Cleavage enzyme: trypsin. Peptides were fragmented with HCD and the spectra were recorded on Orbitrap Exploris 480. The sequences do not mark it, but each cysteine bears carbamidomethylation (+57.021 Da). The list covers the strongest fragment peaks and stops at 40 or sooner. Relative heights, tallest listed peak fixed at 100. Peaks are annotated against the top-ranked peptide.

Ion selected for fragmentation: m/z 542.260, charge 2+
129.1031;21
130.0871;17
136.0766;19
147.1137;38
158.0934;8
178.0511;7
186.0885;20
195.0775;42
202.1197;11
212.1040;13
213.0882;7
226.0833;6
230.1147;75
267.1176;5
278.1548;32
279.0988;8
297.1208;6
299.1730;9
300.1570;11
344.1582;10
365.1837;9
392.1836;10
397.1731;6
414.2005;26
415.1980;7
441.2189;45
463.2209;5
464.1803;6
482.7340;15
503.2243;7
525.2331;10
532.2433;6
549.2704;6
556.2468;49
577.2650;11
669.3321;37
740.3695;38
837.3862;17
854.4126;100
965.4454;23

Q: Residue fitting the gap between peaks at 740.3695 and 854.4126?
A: Taking the difference yields 114.0431, in agreement with asparagine (N), residue mass 114.0429.

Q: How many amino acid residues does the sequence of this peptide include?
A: 9 residues long.

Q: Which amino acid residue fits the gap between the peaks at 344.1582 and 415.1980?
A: gap=71.0398; residue=alanine (A); residue mass=71.0371

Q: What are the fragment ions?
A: 147.1137 y1 +K | 278.1548 y2 +M | 441.2189 y3 +Y | 556.2468 y4 +D | 669.3321 y5 +L | 740.3695 y6 +A | 854.4126 y7 +N | 230.1147 b2 +TQ | 344.1582 b3 +N | 415.1980 b4 +A | 129.1031 y1-H2O | 130.0871 y1-NH3 | 837.3862 y7-NH3 | 965.4454 y8-NH3 | 482.7340 y8-H2O++ | 212.1040 b2-H2O | 213.0882 b2-NH3 | 202.1197 a2 | 158.0934 internal-NA-CO | 186.0885 internal-NA | 279.0988 internal-DY | 299.1730 internal-NAL | 300.1570 internal-ALD | 392.1836 internal-LDY | 414.2005 internal-NALD | 463.2209 internal-ALDY | 136.0766 imm(Y)

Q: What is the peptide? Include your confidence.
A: TQNALDYMK (confidence 99%)

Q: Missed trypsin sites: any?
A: No site was missed.

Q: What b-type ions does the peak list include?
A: b2, b3 and b4.